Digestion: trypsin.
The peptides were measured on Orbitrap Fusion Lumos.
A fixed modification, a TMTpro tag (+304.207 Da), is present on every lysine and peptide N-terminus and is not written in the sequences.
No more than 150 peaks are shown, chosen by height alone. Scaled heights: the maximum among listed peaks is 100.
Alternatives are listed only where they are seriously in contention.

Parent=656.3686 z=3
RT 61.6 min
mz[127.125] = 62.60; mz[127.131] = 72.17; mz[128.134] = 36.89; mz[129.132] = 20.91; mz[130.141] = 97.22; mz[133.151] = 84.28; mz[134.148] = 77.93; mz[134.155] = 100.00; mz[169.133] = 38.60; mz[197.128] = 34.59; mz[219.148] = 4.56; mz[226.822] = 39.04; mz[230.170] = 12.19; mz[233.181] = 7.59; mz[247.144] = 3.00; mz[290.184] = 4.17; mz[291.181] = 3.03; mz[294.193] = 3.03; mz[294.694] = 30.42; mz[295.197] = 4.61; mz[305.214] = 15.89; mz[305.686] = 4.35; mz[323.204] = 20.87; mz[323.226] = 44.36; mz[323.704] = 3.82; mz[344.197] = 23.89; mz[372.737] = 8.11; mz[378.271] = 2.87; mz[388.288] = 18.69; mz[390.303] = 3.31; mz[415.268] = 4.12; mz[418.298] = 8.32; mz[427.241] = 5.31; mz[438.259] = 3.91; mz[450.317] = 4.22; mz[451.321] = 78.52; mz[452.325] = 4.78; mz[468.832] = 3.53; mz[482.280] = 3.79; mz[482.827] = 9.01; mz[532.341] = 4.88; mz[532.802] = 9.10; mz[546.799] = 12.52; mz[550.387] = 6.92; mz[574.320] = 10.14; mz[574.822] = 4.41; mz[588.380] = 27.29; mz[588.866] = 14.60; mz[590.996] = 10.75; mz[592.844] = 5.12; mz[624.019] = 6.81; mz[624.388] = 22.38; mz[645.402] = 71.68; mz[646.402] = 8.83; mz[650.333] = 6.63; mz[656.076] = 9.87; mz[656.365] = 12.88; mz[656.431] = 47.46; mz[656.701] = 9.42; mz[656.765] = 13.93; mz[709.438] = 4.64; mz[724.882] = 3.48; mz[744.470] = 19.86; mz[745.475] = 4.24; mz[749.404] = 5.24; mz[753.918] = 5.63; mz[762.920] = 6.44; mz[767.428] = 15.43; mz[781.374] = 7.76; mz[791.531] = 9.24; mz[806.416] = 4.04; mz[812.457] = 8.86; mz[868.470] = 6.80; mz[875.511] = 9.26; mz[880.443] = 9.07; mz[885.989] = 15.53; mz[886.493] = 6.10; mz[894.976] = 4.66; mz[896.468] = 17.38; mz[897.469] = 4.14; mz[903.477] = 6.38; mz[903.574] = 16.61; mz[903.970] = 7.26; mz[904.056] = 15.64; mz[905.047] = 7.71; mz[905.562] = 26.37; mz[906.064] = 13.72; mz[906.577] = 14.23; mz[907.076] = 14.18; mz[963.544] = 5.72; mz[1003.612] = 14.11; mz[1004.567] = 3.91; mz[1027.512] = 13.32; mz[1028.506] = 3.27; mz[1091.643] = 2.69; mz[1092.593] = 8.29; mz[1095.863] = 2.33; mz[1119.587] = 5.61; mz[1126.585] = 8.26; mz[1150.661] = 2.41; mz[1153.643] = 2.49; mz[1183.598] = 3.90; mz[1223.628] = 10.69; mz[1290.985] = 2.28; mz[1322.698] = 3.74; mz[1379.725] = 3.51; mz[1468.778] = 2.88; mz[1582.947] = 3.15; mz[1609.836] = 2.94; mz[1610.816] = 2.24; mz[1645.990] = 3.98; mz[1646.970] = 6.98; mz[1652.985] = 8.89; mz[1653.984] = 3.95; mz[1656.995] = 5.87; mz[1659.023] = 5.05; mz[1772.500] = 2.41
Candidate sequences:
1. PVFVTDEMVGHK (0.99)
Modifications: only the fixed ones
Elemental formula: C77[13C]14H145N17[15N]4O24S
Calculated mass: 1966.0843 Da
Bonds covered: 7 of 11
Neutral mass: 1966.084 Da
What each peak is:
  134.155 tag reporter
  130.141 tag reporter
  133.151 tag reporter
  451.321 y(1)
  134.148 tag reporter
  127.131 tag reporter
  645.402 y(3)
  127.125 tag reporter
  128.134 tag reporter
  294.694 y(2)^2
  588.380 y(2)
  129.132 tag reporter
  323.204 y(3)^2
  744.470 y(4)
  305.214 intact tag
  1223.628 b(8)
  875.511 y(5)
  646.402 y(3) 13C
  1092.593 b(7)
  372.737 y(4)^2
  963.544 b(6)
  1119.587 y(7)
  452.325 y(1) 13C
  295.197 y(2)^2 13C
  745.475 y(4) 13C
  438.259 y(5)^2
  323.704 y(3)^2 13C
  1322.698 b(9)
  1379.725 b(10)
  724.882 y(10)-18^2